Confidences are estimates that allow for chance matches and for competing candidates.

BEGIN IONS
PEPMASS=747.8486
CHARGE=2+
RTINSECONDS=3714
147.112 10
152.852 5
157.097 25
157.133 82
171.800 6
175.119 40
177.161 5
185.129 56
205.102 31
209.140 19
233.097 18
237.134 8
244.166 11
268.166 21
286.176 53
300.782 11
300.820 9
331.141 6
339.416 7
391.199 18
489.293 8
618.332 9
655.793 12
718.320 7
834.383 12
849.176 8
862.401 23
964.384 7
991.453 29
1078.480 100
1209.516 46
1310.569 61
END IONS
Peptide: AITMSEDEEWKR, 99%
Elemental formula: C63H99N17O23S
Calculated mass: 1493.6820 Da
Error: +0.4 ppm
Protein: Cytochrome P450 3A18 (Cyp3a18, Q64581)
Protein positions: 117-128
Order not fixed by the main ion series: A1-I2, D7-E8, W10-K11
Peaks accounted for: y(8) 1078.480 | a(2) 157.133 | y(10) 1310.569 | b(2) 185.129 | b(3) 286.176 | y(9) 1209.516 | y(1) 175.119 | internal TM-CO 205.102 | y(7) 991.453 | y(6) 862.401 | b(3)-H2O 268.166 | internal TM 233.097 | y(10) 2+ 655.793 | y(4) 618.332 | y(3) 489.293

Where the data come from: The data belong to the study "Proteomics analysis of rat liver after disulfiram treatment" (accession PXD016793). Species sampled: Rattus norvegicus. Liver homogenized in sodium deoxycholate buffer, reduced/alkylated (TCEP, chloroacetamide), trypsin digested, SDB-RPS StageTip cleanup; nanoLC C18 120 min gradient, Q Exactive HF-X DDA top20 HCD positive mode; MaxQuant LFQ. Experimental condition: strain: Sprague-Dawley; material: liver; treatment: disulfiram; dose: 100 mg/kg body weight; medium: standard diet; time: 12 weeks. Digestion was done with trypsin. The spectra were recorded with HCD fragmentation.